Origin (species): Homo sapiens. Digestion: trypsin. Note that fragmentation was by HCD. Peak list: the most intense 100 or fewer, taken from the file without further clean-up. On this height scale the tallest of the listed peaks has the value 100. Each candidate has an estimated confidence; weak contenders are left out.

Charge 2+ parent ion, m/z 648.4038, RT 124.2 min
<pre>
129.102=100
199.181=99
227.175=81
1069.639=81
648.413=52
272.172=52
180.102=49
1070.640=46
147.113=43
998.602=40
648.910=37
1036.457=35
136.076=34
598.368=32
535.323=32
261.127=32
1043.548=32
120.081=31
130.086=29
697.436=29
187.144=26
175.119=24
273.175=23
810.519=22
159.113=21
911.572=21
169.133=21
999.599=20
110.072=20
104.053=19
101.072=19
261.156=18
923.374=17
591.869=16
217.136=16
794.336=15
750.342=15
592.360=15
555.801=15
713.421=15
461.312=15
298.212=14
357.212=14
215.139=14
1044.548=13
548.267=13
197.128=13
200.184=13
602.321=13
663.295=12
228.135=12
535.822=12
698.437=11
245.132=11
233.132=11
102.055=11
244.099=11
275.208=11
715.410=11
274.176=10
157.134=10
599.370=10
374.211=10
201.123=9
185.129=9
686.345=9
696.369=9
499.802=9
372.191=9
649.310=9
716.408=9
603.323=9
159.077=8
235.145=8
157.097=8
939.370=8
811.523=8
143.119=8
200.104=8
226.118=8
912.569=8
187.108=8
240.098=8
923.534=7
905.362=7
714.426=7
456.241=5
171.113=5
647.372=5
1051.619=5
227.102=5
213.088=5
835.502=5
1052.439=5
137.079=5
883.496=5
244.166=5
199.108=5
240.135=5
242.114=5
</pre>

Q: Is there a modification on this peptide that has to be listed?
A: None to report.

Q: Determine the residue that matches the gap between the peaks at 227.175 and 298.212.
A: With a residue mass of 71.037, alanine (A) matches the gap of 71.037.

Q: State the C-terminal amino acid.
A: Lysine, K.

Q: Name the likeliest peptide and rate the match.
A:
* LLASTLVHSVKK (99%)

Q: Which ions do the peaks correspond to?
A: 110.072 -> imm. H, 129.102 -> y1-H2O, 130.086 -> y1-NH3, 147.113 -> y1, 199.181 -> a2, 200.184 -> a2+i, 227.175 -> b2, 275.208 -> y2, 298.212 -> b3, 461.312 -> y4, 499.802 -> y9²⁺, 535.323 -> y10²⁺, 535.822 -> y10²⁺+i, 591.869 -> y11²⁺, 598.368 -> y5, 599.370 -> y5+i, 697.436 -> y6, 698.437 -> y6+i, 810.519 -> y7, 811.523 -> y7+i, 835.502 -> b8, 911.572 -> y8, 912.569 -> y8+i, 998.602 -> y9, 999.599 -> y9+i, 1051.619 -> y10-H2O, 1069.639 -> y10, 1070.640 -> y10+i

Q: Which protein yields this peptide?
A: Bcl-2-associated transcription factor 1 (BCLAF1, Q9NYF8), residues 570 to 581.

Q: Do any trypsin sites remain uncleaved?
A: After K11; 1 in total.

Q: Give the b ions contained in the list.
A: b2, b3 and b8.

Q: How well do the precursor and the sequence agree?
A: theoretical_mz=648.4059; error=-3.3 ppm.